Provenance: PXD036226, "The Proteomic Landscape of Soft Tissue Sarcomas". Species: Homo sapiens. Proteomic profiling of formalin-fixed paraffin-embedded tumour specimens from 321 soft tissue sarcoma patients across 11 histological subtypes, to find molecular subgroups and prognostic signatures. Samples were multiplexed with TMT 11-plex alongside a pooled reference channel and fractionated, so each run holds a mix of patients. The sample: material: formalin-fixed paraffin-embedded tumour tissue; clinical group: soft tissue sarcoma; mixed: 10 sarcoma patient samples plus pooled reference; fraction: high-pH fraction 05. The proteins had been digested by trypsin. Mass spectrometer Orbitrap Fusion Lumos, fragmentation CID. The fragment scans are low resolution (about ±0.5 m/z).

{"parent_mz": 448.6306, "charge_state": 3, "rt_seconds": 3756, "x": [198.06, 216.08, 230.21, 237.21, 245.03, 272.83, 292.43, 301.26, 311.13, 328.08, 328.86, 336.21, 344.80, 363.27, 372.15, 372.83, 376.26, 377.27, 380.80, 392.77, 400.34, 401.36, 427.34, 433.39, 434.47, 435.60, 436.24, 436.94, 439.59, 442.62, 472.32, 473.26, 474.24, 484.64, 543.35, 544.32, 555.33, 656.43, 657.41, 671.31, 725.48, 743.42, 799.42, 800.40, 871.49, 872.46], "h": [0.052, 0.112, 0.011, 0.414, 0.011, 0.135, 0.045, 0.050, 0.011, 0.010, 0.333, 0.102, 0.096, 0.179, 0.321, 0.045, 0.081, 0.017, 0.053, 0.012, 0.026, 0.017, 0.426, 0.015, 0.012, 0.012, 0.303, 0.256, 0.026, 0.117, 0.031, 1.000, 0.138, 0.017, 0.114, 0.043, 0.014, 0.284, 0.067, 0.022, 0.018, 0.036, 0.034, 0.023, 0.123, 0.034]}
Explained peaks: 237.21 y2++, 328.86 y7+++, 372.15 y4++, 400.34 y5++, 436.24 b6++ or y6++, 442.62 precursor-H2O+++, 473.26 y2, 799.42 y5, 871.49 b6, 872.46 b6 iso1
Candidate peptides:
1. (+229.16)-MLAGRLK(+229.16)P (outside chance)
Measured neutral mass: 1342.870 Da